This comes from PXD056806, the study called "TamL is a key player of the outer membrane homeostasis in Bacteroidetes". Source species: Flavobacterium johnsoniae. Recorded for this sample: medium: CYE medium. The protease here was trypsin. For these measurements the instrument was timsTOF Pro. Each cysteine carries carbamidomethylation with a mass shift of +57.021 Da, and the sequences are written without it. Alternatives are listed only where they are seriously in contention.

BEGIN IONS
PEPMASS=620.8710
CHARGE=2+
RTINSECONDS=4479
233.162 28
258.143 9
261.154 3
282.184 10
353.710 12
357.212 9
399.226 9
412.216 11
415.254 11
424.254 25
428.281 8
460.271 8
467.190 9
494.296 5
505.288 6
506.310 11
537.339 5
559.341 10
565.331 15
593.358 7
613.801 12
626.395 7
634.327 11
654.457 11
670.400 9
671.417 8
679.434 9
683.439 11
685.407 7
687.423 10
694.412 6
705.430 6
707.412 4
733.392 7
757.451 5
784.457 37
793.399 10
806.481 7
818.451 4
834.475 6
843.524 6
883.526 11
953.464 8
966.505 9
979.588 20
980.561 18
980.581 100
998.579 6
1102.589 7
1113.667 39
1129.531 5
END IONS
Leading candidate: IFPVNLPALQ[+0.9840]K
How sure: tentative, 55%
Close rivals: IFPVN[+0.9840]LPALQK [tentative, 40%]
Too few site-determining ions to place the modification firmly.
Protein: Large ribosomal subunit protein bL19 (rplS, A5FHV5)
Location: 74-84
Species: Flavobacterium johnsoniae
Assigned peaks for the leading candidate: 980.581 [y9], 784.457 [y7], 233.162 [a2], 424.254 [int(PVNL)], 883.526 [y8], 258.143 [y2-18], 460.271 [y4], 834.475 [b8-18]